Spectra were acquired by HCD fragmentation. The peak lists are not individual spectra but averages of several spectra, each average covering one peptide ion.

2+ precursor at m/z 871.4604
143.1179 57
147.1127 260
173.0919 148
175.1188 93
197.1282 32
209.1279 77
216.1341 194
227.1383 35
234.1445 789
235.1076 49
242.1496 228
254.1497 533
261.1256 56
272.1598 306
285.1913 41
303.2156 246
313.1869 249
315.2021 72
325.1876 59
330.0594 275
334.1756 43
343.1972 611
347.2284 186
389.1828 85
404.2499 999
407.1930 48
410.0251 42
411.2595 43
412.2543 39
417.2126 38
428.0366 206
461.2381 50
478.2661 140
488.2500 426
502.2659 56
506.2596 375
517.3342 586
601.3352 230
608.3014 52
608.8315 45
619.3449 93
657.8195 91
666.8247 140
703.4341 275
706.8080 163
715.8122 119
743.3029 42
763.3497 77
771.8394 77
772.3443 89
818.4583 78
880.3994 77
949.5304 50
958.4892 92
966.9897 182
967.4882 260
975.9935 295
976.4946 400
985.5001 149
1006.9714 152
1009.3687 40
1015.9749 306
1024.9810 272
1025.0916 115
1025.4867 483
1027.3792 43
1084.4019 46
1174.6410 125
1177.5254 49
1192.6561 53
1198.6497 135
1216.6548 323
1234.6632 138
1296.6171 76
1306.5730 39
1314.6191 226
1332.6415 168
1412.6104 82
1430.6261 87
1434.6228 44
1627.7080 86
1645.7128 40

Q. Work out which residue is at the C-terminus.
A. K = lysine.

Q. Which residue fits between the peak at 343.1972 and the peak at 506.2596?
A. Spacing 163.0624 -> tyrosine (Y), residue mass 163.0633.

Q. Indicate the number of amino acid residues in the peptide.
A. It has 16 residues.

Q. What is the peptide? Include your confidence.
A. ATVAYIPKDS[Phospho]VIGLSK
Confidence: 0.98
Lower-ranked matches: nothing close

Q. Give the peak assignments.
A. 147.1127 is y1+; 173.0919 is b2+; 216.1341 is y2-H2O+; 234.1445 is y2+; 235.1076 is internal AY; 254.1497 is b3-H2O+; 272.1598 is b3+; 315.2021 is a4+; 325.1876 is b4-H2O+; 334.1756 is internal VAY; 343.1972 is b4+; 347.2284 is y3+; 404.2499 is y4+; 478.2661 is a5+; 488.2500 is b5-H2O+; 506.2596 is b5+; 517.3342 is y5+; 601.3352 is b6-H2O+; 619.3449 is b6+